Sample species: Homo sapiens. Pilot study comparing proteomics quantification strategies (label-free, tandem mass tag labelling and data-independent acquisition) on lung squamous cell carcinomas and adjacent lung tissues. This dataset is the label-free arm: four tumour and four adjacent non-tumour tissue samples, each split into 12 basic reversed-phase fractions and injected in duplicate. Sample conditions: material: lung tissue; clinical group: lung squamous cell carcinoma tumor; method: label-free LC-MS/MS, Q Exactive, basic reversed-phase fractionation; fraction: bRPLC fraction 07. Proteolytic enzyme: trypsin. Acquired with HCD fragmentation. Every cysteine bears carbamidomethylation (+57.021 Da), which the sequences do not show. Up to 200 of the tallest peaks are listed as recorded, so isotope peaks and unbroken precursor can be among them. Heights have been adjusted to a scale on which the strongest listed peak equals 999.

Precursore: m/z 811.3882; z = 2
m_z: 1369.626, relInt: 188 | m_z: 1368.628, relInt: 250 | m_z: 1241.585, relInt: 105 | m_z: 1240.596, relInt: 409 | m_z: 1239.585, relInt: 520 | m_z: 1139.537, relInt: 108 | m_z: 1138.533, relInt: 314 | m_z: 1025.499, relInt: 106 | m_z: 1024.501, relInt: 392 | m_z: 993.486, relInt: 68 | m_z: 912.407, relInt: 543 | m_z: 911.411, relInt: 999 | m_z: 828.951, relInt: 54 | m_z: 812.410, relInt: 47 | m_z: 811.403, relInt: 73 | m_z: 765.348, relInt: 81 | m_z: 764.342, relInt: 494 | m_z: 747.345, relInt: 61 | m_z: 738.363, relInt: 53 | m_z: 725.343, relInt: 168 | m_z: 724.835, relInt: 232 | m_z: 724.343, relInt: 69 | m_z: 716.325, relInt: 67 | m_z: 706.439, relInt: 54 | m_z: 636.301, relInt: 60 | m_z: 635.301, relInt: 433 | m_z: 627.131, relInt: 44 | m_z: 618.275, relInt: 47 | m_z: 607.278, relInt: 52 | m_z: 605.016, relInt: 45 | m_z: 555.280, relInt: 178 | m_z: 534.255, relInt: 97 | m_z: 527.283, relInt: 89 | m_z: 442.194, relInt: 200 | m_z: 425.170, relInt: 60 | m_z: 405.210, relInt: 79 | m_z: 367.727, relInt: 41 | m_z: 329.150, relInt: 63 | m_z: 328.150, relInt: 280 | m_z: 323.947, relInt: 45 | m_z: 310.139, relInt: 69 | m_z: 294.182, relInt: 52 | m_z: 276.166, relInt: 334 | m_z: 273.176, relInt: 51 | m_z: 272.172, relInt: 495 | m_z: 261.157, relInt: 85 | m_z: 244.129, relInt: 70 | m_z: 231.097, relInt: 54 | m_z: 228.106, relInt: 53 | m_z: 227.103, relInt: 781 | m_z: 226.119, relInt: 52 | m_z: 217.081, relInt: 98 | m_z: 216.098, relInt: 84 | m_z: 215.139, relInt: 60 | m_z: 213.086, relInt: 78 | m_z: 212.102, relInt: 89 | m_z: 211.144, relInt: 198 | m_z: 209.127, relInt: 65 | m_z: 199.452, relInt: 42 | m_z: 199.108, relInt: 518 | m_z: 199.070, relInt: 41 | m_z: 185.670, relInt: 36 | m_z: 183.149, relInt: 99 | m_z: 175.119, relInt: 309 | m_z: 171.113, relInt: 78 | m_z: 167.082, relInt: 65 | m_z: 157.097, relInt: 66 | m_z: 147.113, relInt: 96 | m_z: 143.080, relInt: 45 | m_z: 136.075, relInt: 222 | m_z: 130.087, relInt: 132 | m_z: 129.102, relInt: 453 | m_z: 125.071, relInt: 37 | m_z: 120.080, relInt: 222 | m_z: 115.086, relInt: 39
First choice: (+43.01)-LPETNLFETEETR (0.99)
PTMs: carbamylation on the N-terminus; Calculated mass: 1620.7631 Da; Precursor mass error: -0.8 ppm; Explained intensity: 74%; Taxon: Homo sapiens; Order not fixed by the main ion series: none
Fragment ions: 120.080 = F immonium; 129.102 = a1; 157.097 = b1; 175.119 = y1; 199.108 = internal PE-CO; 213.086 = internal ET-H2O; 216.098 = internal TN; 227.103 = internal PE; 228.106 = internal PE iso1; 231.097 = internal ET; 276.166 = y2; 310.139 = internal PET-H2O; 328.150 = internal PET; 329.150 = internal PET iso1; 405.210 = y3; 442.194 = internal PETN; 534.255 = y4; 555.280 = internal PETNL; 618.275 = y5-NH3; 635.301 = y5; 636.301 = y5 iso1; 724.343 = y12-H2O++; 724.835 = y12-NH3++; 725.343 = y12-NH3++ iso1; 764.342 = y6; 765.348 = y6 iso1; 911.411 = y7; 912.407 = y7 iso1; 1024.501 = y8; 1025.499 = y8 iso1; 1138.533 = y9; 1139.537 = y9 iso1; 1239.585 = y10; 1240.596 = y10 iso1; 1368.628 = y11; 1369.626 = y11 iso1